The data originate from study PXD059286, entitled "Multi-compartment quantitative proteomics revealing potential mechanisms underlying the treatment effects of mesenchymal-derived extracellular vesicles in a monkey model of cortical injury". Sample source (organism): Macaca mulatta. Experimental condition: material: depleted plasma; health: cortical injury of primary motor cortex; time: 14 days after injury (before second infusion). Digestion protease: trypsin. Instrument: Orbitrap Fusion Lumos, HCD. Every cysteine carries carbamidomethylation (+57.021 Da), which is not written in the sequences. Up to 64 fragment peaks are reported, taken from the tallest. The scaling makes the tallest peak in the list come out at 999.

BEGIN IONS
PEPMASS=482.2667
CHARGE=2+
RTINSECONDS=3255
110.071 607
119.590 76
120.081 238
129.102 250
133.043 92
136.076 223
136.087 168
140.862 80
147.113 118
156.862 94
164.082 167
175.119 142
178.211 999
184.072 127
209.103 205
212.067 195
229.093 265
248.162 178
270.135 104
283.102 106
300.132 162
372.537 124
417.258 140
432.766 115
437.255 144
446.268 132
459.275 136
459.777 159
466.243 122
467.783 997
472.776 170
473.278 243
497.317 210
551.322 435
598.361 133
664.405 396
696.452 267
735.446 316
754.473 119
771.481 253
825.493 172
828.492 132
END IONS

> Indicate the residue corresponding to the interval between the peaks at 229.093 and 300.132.
Gap 71.039: alanine (A), residue mass 71.037.

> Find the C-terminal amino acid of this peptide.
Lysine [K].

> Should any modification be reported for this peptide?
No reportable modification.

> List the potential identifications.
NNALGFVTK (confidence 0.99)

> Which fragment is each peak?
* 120.081 = immonium F
* 129.102 = y(1)-H2O
* 147.113 = y(1)
* 212.067 = b(2)-NH3
* 229.093 = b(2)
* 248.162 = y(2)
* 283.102 = b(3)-NH3
* 300.132 = b(3)
* 551.322 = y(5)
* 664.405 = y(6)
* 735.446 = y(7)

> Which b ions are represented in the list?
b2 and b3.

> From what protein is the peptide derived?
Apolipoprotein B-100 (APOB, F7CEU1), residues 3209 to 3217; it is shared, with other genes numbering 1.